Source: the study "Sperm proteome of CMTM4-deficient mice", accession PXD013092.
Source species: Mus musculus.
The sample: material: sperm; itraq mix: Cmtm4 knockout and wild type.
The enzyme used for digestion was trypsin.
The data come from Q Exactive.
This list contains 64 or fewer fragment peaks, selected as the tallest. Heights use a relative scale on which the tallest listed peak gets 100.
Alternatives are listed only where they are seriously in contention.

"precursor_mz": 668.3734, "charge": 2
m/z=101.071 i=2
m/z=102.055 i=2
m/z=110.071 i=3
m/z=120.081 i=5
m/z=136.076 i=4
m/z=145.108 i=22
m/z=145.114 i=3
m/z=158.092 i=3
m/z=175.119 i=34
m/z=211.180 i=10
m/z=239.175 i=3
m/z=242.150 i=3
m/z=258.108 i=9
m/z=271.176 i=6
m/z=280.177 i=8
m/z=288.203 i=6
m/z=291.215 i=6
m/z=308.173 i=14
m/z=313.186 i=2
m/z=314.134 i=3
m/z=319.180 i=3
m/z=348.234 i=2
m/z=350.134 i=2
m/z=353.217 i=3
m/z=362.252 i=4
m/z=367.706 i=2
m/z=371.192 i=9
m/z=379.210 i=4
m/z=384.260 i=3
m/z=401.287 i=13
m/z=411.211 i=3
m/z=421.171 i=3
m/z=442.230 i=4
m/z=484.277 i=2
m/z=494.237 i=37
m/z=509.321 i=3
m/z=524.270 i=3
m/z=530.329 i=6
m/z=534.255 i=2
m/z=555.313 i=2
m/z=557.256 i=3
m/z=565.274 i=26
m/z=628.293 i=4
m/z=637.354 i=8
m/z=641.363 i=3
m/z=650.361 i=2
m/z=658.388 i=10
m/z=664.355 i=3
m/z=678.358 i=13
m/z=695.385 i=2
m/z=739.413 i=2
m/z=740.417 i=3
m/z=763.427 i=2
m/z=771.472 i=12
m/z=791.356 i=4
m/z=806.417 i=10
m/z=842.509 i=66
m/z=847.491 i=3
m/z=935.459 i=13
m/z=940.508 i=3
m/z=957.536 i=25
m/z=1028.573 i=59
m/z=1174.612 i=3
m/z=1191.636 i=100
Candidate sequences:
1. (itraq4)-YADALQEIIR, 99%
Mods: an iTRAQ 4-plex tag on the N-terminus
Chemical formula: C57[13C]3H98N15[15N]O18
Calculated monoisotopic mass: 1334.7316 Da
Precursor error: +0.5 ppm
Matched intensity: 68%
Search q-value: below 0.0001
Organism: Mus musculus
Precursor neutral mass: 1334.732 Da
Fragment annotation:
m/z=101.071 i=2 label=immonium Q
m/z=102.055 i=2 label=immonium E
m/z=110.071 i=3 label=none
m/z=120.081 i=5 label=none
m/z=136.076 i=4 label=immonium Y
m/z=145.108 i=22 label=intact tag
m/z=145.114 i=3 label=none
m/z=158.092 i=3 label=y1-NH3
m/z=175.119 i=34 label=y1
m/z=211.180 i=10 label=none
m/z=239.175 i=3 label=none
m/z=242.150 i=3 label=internal-LQ
m/z=258.108 i=9 label=internal-QE
m/z=271.176 i=6 label=y2-NH3
m/z=280.177 i=8 label=a1
m/z=288.203 i=6 label=y2
m/z=291.215 i=6 label=none
m/z=308.173 i=14 label=b1
m/z=313.186 i=2 label=internal-ALQ
m/z=314.134 i=3 label=none
m/z=319.180 i=3 label=none
m/z=348.234 i=2 label=none
m/z=350.134 i=2 label=none
m/z=353.217 i=3 label=none
m/z=362.252 i=4 label=none
m/z=367.706 i=2 label=none
m/z=371.192 i=9 label=internal-LQE
m/z=379.210 i=4 label=b2
m/z=384.260 i=3 label=y3-NH3
m/z=401.287 i=13 label=y3
m/z=411.211 i=3 label=none
m/z=421.171 i=3 label=none
m/z=442.230 i=4 label=internal-ALQE
m/z=484.277 i=2 label=internal-LQEI
m/z=494.237 i=37 label=b3
m/z=509.321 i=3 label=none
m/z=524.270 i=3 label=none
m/z=530.329 i=6 label=y4
m/z=534.255 i=2 label=none
m/z=555.313 i=2 label=none
m/z=557.256 i=3 label=none
m/z=565.274 i=26 label=b4
m/z=628.293 i=4 label=none
m/z=637.354 i=8 label=none
m/z=641.363 i=3 label=y5-NH3
m/z=650.361 i=2 label=a5
m/z=658.388 i=10 label=y5
m/z=664.355 i=3 label=none
m/z=678.358 i=13 label=b5
m/z=695.385 i=2 label=none
m/z=739.413 i=2 label=none
m/z=740.417 i=3 label=none
m/z=763.427 i=2 label=none
m/z=771.472 i=12 label=y6
m/z=791.356 i=4 label=none
m/z=806.417 i=10 label=b6
m/z=842.509 i=66 label=y7
m/z=847.491 i=3 label=none
m/z=935.459 i=13 label=b7
m/z=940.508 i=3 label=y8-NH3
m/z=957.536 i=25 label=y8
m/z=1028.573 i=59 label=y9
m/z=1174.612 i=3 label=none
m/z=1191.636 i=100 label=none